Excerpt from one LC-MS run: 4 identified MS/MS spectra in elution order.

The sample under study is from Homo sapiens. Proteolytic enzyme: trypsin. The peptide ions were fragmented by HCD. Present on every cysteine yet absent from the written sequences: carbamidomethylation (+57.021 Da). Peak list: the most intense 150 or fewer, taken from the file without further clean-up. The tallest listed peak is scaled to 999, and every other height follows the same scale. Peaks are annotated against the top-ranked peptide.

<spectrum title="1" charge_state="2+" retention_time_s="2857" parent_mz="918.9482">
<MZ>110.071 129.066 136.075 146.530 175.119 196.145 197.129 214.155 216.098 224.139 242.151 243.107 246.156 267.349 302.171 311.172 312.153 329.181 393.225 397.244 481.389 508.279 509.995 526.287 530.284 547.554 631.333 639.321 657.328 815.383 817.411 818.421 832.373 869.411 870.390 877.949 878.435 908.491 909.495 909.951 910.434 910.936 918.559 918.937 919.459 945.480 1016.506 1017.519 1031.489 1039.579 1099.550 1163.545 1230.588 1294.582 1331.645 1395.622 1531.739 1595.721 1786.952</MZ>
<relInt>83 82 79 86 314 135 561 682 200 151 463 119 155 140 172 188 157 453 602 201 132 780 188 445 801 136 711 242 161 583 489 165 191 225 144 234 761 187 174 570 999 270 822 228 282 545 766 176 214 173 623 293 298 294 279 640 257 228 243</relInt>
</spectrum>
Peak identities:
  910.434 parent-NH3++
  530.284 y4+
  1016.506 y8+
  631.333 y5+
  214.155 a2+
  1395.622 y11+
  1099.550 y9-CH4SO+
  393.225 y3+
  909.951 parent-H2O++
  817.411 y6+
  242.151 b2+
  329.181 b3+
  526.287 b5-NH3+
  175.119 y1+
  1230.588 y10-CH4SO+
  1294.582 y10+
  1163.545 y9+
  910.936 parent-NH3++ M+1
  1531.739 y13-CH4SO+
  311.172 b3-H2O+
  302.171 SLT internal
  818.421 y6+ M+1
  657.328 b6-NH3+
  312.153 b3-NH3+
  246.156 y2+
  224.139 b2-H2O+
  110.071 immonium H
Ranked matches:
1) QLSLTMM(ox)AQWTHFAR	high, 99%
Intensity explained: 56%; Organism: Homo sapiens; Measured neutral mass: 1835.882 Da

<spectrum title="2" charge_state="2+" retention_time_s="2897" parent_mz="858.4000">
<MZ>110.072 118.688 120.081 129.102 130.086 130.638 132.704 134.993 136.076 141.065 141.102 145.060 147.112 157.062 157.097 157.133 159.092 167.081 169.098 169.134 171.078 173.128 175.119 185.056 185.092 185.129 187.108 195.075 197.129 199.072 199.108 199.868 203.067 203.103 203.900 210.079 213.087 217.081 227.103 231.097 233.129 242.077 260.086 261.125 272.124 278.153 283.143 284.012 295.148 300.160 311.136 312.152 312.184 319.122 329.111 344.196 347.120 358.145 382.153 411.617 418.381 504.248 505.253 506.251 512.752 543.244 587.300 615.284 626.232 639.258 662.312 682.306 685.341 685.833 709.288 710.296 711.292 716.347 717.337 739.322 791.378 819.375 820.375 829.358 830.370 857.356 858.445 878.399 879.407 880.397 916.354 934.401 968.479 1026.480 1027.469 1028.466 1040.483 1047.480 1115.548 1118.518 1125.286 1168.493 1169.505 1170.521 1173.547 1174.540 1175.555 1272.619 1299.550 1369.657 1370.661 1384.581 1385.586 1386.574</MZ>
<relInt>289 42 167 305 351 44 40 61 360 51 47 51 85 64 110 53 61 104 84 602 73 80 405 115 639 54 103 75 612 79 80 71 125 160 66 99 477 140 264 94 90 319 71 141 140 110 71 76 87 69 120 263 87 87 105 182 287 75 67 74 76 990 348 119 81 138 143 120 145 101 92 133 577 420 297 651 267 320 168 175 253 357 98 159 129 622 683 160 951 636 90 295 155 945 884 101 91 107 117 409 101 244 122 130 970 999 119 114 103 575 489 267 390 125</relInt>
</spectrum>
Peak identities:
  1174.540 y8+ M+1
  1173.547 y8+
  879.407 y6+
  1026.480 y7+
  685.341 y10++
  1369.657 y10+
  1370.661 y10+ M+1
  175.119 y1+
  136.076 immonium Y
  819.375 b8-H2O+
  716.347 y5+
  242.077 b3-H2O+
  110.072 immonium H
  347.120 b4+
  344.196 PVF internal
  120.081 immonium F
  587.300 y4+
  543.244 b6+
  203.067 b2+
  185.056 b2-H2O+
  1272.619 y9+
  329.111 b4-H2O+
  820.375 b8-H2O+ M+1
  319.122 a4+
  312.184 y2+
  295.148 y2-NH3+
  260.086 b3+
Ranked matches:
1) DSGSPVFFYEFQHR	high, 99%
Intensity explained: 35%; Organism: Homo sapiens; Measured neutral mass: 1714.785 Da

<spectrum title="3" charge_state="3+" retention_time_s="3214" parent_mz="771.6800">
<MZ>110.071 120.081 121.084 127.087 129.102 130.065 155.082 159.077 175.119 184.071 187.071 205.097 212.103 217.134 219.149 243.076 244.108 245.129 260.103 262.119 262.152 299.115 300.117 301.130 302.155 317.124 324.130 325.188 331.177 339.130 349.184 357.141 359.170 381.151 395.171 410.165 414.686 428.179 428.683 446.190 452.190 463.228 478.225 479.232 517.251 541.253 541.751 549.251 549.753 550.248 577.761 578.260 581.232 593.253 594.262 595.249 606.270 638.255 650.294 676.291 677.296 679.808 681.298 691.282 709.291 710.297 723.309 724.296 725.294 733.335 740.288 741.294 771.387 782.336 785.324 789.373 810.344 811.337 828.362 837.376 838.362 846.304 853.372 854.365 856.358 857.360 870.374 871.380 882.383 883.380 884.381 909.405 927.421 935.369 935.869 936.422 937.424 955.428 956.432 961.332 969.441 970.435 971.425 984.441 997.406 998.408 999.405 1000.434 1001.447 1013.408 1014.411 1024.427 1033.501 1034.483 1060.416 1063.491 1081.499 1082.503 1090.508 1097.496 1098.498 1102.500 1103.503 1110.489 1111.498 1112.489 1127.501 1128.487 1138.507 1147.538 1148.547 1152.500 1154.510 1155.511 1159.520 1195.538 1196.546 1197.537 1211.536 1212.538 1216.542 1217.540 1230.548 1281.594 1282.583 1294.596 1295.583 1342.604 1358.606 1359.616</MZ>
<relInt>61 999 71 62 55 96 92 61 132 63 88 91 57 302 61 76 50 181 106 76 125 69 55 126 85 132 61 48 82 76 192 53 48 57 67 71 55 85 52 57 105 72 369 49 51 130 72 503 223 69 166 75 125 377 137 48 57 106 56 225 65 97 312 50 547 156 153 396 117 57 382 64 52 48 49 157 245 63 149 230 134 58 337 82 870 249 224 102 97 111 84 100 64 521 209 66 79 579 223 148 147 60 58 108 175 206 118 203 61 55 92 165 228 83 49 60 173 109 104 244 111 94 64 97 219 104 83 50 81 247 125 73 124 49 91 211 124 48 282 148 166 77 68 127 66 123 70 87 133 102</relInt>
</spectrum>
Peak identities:
  120.081 immonium F
  856.358 b9+
  955.428 b10+
  709.291 b8+
  549.251 y9++
  740.288 y6+
  593.253 y5+
  478.225 y4+
  853.372 y7+
  681.298 a8+
  217.134 PF-CO internal
  1211.536 y11+
  857.360 b9+ M+1
  1147.538 y11-CH4SO+
  1097.496 y9+
  1033.501 y9-CH4SO+
  676.291 y6-CH4SO+
  549.753 y9++ M+1
  956.432 b10+ M+1
  1000.434 y8+
  349.184 y3+
  245.129 PF internal
  577.761 y10++
  1216.542 b13+
  789.373 y7-CH4SO+
  710.297 b8+ M+1
  828.362 a9+
  1212.538 y11+ M+1
  1358.606 y12+
  175.119 y1+
  581.232 b6+
  262.152 y2+
  1148.547 y11-CH4SO+ M+1
  1154.510 y10+
  1098.498 y9+ M+1
  638.255 b7+
  452.190 b5+
  1359.616 y12+ M+1
  909.405 b18-H2O++
  679.808 y12++
  1102.500 b11+
  155.082 GP internal
  1159.520 b12+
  205.097 FG internal
  187.071 b2+
  331.177 y3-H2O+
  937.424 b10-H2O+
  1217.540 b13+ M+1
  262.119 FGG internal
  578.260 y10++ M+1
  121.084 immonium F M+1
  1295.583 b14-H2O+
  395.171 HGAE internal
  677.296 y6-CH4SO+ M+1
  741.294 y6+ M+1
  1103.503 b11+ M+1
  127.087 GP-CO internal
  159.077 a2+
  110.071 immonium H
  324.130 b3+
  212.103 GGP internal
  381.151 b4+
  606.270 y11++
  517.251 y9-CH4SO++
  691.282 b8-H2O+
  1155.511 y10+ M+1
  479.232 y4+ M+1
  359.170 FGGP internal
Ranked matches:
1) ADHGAEGAFVFGGPFLM(ox)DESSR	high, 99%
Intensity explained: 58%; Organism: Homo sapiens; Measured neutral mass: 2312.018 Da

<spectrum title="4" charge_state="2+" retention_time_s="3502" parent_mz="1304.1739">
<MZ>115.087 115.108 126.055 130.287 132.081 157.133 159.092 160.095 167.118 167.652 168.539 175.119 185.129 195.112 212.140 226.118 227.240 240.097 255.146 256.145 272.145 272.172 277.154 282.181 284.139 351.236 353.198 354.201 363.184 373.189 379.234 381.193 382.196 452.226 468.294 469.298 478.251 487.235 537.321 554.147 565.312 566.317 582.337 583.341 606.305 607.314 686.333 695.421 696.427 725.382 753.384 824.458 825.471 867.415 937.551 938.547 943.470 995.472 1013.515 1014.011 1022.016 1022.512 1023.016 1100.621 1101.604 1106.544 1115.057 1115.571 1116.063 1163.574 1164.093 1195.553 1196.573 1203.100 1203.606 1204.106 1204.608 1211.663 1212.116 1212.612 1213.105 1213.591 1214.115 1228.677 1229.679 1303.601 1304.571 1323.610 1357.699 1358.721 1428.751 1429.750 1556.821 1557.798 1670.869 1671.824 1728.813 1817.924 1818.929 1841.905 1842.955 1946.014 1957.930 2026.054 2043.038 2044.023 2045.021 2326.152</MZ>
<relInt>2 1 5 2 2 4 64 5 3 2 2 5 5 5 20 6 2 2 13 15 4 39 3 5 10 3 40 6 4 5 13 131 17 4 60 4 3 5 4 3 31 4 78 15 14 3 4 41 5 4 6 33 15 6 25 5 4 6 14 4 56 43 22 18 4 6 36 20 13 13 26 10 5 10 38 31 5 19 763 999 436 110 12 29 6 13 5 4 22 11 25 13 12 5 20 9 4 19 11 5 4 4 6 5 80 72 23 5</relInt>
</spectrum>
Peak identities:
  1212.612 y20++ M+1
  1212.116 y20++
  1213.105 y20++ M+2
  381.193 PPW internal
  2043.038 y17+
  582.337 y5+
  159.092 immonium W
  468.294 y4+
  1022.016 y17++
  1022.512 y17++ M+1
  695.421 y6+
  272.172 y2+
  1203.606 y20-NH3++
  1115.057 y18++
  824.458 y7+
  565.312 b5+
  1204.106 y20-NH3++ M+1
  1228.677 y10+
  937.551 y8+
  1428.751 y12+
  1023.016 y17++ M+2
  1357.699 y11+
  1670.869 y14+
  1817.924 y15+
  1211.663 y10-NH3+
  1100.621 y9+
  382.196 PPW internal M+1
  256.145 PW-CO internal
  583.341 y5+ M+1
  1013.515 y17-NH3++
  606.305 PPWPQ internal
  379.234 b4+
  1163.574 y19++
  1429.750 y12+ M+1
  255.146 y2-NH3+
  1556.821 y13+
  1818.929 y15+ M+1
  284.139 PW internal
  1203.100 y20-H2O++
  1106.544 y18-NH3++
  226.118 PQ internal
  1229.679 y10+ M+1
  487.235 PQFN internal
  160.095 immonium W M+1
  185.129 b2+
  696.427 y6+ M+1
  282.181 b3+
  938.547 y8+ M+1
  175.119 y1+
  2326.152 y19+
  1204.608 y20-NH3++ M+2
  373.189 PQF internal
  195.112 PP internal
  537.321 a5+
  1946.014 y16+
  566.317 b5+ M+1
  1014.011 y17-NH3++ M+1
  157.133 a2+
  469.298 y4+ M+1
  167.118 b2-H2O+
  607.314 PPWPQ internal M+1
  277.154 YL internal
Ranked matches:
1) ALPPWPQFNQAEQYLEINPVPR	high, 99%
Intensity explained: 87%; Organism: Homo sapiens; Measured neutral mass: 2606.333 Da